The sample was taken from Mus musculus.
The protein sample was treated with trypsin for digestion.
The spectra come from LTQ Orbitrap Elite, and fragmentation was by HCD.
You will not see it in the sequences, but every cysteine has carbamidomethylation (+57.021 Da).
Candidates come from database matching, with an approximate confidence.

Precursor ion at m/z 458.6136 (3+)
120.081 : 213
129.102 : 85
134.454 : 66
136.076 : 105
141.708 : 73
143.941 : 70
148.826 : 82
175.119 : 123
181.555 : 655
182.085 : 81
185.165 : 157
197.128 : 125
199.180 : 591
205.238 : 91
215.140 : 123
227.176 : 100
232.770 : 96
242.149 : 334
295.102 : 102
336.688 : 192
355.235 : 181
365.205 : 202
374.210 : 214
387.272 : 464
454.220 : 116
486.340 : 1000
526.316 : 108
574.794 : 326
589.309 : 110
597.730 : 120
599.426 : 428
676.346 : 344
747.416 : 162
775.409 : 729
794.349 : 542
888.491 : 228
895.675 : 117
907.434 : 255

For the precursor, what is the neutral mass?
The calculation (m/z − 1.00728) × 3 returns 1372.819 Da.

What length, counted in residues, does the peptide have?
The peptide has 12 residues.

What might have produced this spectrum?
FLRGDSVIVVLR (confidence 0.99)

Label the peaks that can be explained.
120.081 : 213 F immonium
129.102 : 85 n/a
134.454 : 66 n/a
136.076 : 105 n/a
141.708 : 73 n/a
143.941 : 70 n/a
148.826 : 82 n/a
175.119 : 123 y1+
181.555 : 655 n/a
182.085 : 81 n/a
185.165 : 157 n/a
197.128 : 125 n/a
199.180 : 591 n/a
205.238 : 91 n/a
215.140 : 123 n/a
227.176 : 100 n/a
232.770 : 96 n/a
242.149 : 334 n/a
295.102 : 102 n/a
336.688 : 192 n/a
355.235 : 181 n/a
365.205 : 202 n/a
374.210 : 214 n/a
387.272 : 464 y3+
454.220 : 116 n/a
486.340 : 1000 y4+
526.316 : 108 n/a
574.794 : 326 n/a
589.309 : 110 b5+
597.730 : 120 n/a
599.426 : 428 y5+
676.346 : 344 b6+
747.416 : 162 a7+
775.409 : 729 b7+
794.349 : 542 n/a
888.491 : 228 b8+
895.675 : 117 n/a
907.434 : 255 n/a

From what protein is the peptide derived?
Small nuclear ribonucleoprotein Sm D2 (Snrpd2, P62317), residues 100 to 111.

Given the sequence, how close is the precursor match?
Taking 458.6136 as the calculated m/z, the error equals -0.1 ppm.

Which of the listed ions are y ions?
y1, y3, y4 and y5.

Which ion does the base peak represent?
m/z 486.340 is y4+: the last 4 residues (VVLR), charge 1+.